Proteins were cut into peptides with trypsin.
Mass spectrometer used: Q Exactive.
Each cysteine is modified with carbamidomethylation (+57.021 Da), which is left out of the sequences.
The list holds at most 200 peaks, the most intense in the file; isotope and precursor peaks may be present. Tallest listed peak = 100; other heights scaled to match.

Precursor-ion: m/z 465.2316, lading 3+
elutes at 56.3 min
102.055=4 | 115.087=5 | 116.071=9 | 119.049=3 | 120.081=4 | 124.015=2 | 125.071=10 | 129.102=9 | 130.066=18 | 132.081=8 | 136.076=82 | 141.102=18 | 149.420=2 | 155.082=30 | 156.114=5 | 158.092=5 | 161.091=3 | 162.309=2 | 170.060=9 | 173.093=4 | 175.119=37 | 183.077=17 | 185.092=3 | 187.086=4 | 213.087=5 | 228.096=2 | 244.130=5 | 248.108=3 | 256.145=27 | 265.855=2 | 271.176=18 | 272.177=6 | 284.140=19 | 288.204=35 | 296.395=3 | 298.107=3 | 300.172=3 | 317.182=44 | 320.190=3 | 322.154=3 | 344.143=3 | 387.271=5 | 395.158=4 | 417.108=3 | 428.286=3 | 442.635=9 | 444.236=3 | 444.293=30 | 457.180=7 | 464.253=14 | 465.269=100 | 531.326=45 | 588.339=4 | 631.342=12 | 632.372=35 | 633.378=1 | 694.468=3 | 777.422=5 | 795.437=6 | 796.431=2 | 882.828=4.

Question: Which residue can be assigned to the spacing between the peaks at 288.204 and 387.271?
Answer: Gap 99.067: valine (V), residue mass 99.068.

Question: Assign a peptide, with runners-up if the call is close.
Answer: EADPWYTSGVLR (prob. 0.99)

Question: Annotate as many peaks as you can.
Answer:
ion	m/z
a1	102.055
immonium Y	136.076
y1-NH3	158.092
a2	173.093
y1	175.119
b2-H2O	183.077
int DP-CO	185.092
int DP	213.087
int SGV	244.130
int PW-CO	256.145
y2-NH3	271.176
y2-NH3 13C	272.177
int PW	284.140
y2	288.204
b3-H2O	298.107
y3	387.271
b4-H2O	395.158
y4	444.293
y5	531.326
y6	632.372
y6 13C	633.378
y7-H2O	777.422
y7	795.437

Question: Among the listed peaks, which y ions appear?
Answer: y1, y2, y3, y4, y5, y6 and y7.

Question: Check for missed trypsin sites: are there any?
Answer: Zero missed sites.